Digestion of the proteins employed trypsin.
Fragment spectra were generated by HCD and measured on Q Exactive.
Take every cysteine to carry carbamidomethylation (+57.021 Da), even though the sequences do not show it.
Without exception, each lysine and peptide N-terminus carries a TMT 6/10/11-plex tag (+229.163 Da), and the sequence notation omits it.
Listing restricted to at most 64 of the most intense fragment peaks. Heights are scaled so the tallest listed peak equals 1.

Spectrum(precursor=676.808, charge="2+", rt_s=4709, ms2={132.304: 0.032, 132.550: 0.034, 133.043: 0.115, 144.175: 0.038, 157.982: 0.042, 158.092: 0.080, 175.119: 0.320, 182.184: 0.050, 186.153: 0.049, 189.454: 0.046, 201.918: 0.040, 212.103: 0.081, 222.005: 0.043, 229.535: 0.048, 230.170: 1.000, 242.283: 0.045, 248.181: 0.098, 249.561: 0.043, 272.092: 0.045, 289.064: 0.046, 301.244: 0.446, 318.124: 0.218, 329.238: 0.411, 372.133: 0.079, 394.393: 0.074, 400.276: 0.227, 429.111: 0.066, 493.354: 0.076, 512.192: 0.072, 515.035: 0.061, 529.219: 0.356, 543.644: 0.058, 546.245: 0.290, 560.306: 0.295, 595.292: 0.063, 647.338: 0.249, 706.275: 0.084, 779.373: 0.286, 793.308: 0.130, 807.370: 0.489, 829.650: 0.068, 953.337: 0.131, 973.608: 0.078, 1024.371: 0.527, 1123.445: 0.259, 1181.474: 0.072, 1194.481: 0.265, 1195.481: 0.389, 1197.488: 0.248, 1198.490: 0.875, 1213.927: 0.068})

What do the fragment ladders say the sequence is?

Neutral mass 1351.601 Da (precursor m/z 676.808, 2+).

The y ions, taken from the C-terminus, build up from water plus a proton (19.018):
y1 175.119: +156.101 = R
y ion 546.245: +371.126 = a gap that this step does not resolve
y ion 706.275: +160.030 = C(+57.02)
y ion 793.308: +87.033 = S
y ion 953.337: +160.029 = C(+57.02)
y ion 1024.371: +71.034 = A
Last y ion to whole peptide (MH+): 328.24 = V with the terminal +229.16

Start at 1.007 (a proton) and follow the b series from the N-terminus:
b1 329.238: +328.231 = V with the terminal +229.16
b2 400.276: +71.038 = A
b3 560.306: +160.030 = C(+57.02)
b4 647.338: +87.032 = S
b5 807.370: +160.032 = C(+57.02)

These steps get as far as VACSC<gap 371.126>R, leaving the gaps open.

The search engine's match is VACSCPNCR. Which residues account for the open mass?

- PNC(+57.02): calculated 371.126, observed 371.126
Whole peptide: calculated 1351.600 Da, measured 1351.601.

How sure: 99%
Assignments: 175.119 y1, 546.245 y4, 706.275 y5, 793.308 y6, 953.337 y7, 1024.371 y8, 329.238 b1, 400.276 b2, 560.306 b3, 647.338 b4, 807.370 b5, 158.092 y1-NH3, 318.124 y2-NH3, 529.219 y4-NH3, 301.244 a1, 779.373 a5, 212.103 internal PN, 372.133 internal CPN, 133.043 immonium C(cam), 230.170 tag ion